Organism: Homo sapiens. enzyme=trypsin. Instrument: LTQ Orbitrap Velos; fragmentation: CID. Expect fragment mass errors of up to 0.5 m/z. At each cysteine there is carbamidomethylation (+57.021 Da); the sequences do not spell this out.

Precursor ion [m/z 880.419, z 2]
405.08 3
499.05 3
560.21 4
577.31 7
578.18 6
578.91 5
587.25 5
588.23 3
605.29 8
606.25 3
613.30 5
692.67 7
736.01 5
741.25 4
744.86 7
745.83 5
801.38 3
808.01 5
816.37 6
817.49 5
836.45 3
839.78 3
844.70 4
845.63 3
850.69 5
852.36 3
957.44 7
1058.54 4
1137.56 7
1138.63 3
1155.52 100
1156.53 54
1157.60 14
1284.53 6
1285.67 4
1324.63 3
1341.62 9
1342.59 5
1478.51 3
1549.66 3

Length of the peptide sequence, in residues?
18 residues long.

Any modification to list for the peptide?
Reportable modification: yes; a heavy SILAC label on K18.

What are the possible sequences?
{"AAEFGEPTSEQTGTAAGK[Label:13C(6)15N(2)]": 0.99}

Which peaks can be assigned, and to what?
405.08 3 ?
499.05 3 ?
560.21 4 ?
577.31 7 a6
578.18 6 ?
578.91 5 ?
587.25 5 b6-H2O
588.23 3 ?
605.29 8 b6
606.25 3 b6 isotope
613.30 5 y7
692.67 7 ?
736.01 5 ?
741.25 4 y8
744.86 7 y15^2+
745.83 5 ?
801.38 3 ?
808.01 5 ?
816.37 6 ?
817.49 5 ?
836.45 3 ?
839.78 3 ?
844.70 4 ?
845.63 3 ?
850.69 5 ?
852.36 3 y9-H2O
957.44 7 y10
1058.54 4 y11
1137.56 7 y12-H2O
1138.63 3 y12-H2O isotope
1155.52 100 y12
1156.53 54 y12 isotope
1157.60 14 ?
1284.53 6 y13
1285.67 4 y13 isotope
1324.63 3 y14-NH3
1341.62 9 y14
1342.59 5 y14 isotope
1478.51 3 ?
1549.66 3 ?

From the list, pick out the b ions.
b6.

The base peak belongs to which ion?
The signal at m/z 1155.52 is annotated y12: the last 12 residues (PTSEQTGTAAGK), charge 1+.

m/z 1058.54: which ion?
It is y11 at m/z 1058.54: the last 11 residues (TSEQTGTAAGK), charge 1+.